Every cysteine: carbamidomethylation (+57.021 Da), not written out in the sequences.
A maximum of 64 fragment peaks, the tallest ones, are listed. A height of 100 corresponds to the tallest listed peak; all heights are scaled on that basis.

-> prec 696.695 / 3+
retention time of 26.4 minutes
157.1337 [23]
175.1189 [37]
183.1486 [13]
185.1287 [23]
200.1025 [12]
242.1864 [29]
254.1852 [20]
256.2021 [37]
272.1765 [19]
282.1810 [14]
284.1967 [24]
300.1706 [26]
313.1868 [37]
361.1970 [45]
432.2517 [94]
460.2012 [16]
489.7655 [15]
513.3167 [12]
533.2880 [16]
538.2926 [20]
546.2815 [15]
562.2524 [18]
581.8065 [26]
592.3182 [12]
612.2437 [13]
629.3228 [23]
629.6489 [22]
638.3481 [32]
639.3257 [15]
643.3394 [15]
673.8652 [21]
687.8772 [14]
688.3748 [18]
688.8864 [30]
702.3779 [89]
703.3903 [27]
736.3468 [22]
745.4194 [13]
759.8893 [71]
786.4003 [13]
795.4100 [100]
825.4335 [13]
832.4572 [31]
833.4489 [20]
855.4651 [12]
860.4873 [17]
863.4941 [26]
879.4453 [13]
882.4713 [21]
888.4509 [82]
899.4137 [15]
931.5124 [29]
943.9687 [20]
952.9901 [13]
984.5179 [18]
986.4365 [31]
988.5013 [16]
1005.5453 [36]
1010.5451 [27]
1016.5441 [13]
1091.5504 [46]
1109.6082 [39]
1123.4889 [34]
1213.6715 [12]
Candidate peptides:
1. IAQWADGAISPN[Deamidated]GHRPQLR	0.99
Calculated mass: 2087.0661 Da
Measured neutral mass: 2087.063 Da
Matched peaks: {"795.4100": "y15++", "432.2517": "y7++", "702.3779": "y13++", "888.4509": "y16++", "759.8893": "y14++", "175.1189": "y1", "313.1868": "b3", "638.3481": "y11++", "863.4941": "y7", "581.8065": "y10++", "157.1337": "a2", "185.1287": "b2", "673.8652": "y12++", "943.9687": "y17-NH3++", "538.2926": "y9++", "489.7655": "y8++", "786.4003": "y15-H2O++", "879.4453": "y16-H2O++", "513.3167": "y4", "200.1025": "int AQ"}

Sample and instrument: Taxonomy: Homo sapiens. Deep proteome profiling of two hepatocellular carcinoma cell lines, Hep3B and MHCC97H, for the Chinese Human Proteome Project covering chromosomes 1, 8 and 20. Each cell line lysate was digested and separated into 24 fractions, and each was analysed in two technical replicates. Sample conditions: run type: fraction series; strain: MHCC97H; material: cells; health: hepatocellular carcinoma; method: Q Exactive, data-dependent LC-MS/MS; fraction: fraction 9. Fragmentation: HCD.